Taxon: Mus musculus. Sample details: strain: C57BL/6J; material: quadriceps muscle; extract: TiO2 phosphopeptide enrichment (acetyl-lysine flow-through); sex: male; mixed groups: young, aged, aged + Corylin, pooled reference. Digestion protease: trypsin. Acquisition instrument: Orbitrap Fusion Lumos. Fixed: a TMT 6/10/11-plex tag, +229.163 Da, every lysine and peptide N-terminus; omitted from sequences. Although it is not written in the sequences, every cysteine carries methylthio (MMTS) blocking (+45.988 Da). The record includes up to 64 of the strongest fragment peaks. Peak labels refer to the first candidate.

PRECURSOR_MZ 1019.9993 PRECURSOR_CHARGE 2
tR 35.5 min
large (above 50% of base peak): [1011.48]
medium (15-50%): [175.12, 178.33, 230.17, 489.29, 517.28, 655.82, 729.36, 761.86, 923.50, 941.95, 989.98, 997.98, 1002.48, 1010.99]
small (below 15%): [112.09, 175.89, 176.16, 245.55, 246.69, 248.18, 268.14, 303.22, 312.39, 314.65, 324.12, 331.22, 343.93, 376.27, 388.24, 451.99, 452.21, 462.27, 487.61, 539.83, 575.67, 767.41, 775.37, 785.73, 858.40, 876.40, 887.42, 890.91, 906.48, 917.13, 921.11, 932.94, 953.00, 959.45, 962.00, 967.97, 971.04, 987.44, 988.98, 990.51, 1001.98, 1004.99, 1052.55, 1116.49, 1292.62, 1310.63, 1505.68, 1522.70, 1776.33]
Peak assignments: 175.12 -> y1 | 462.27 -> y4 | 923.50 -> y8 | 1052.55 -> y9 | 1310.63 -> y11 | 655.82 -> y11(2+) | 1522.70 -> y13 | 761.86 -> y13(2+) | 331.22 -> b1 | 388.24 -> b2 | 517.28 -> b3 | 729.36 -> b5 | 858.40 -> b6 | 987.44 -> b7 | 1116.49 -> b8 | 876.40 -> b14(2+) | 932.94 -> b15(2+) | 906.48 -> y8-NH3 | 1292.62 -> y11-H2O | 1505.68 -> y13-NH3 | 303.22 -> a1 | 489.29 -> a3 | 959.45 -> a7 | 1010.99 -> precursor-H2O(2+) | 1011.48 -> precursor-NH3(2+) | 112.09 -> immonium R-NH3 | 230.17 -> whole tag
Proposed peptides:
- TGEPDEEEGTFRSSIR 99%
Mods: only the fixed ones
Chemical formula: C82[13C]4H136N23[15N]O33
Calculated mass: 2037.9806 Da
Share of listed intensity explained: 60%
Backbone bonds with an ion: 10 of 15
Taxon: Mus musculus
Measured neutral mass: 2037.984 Da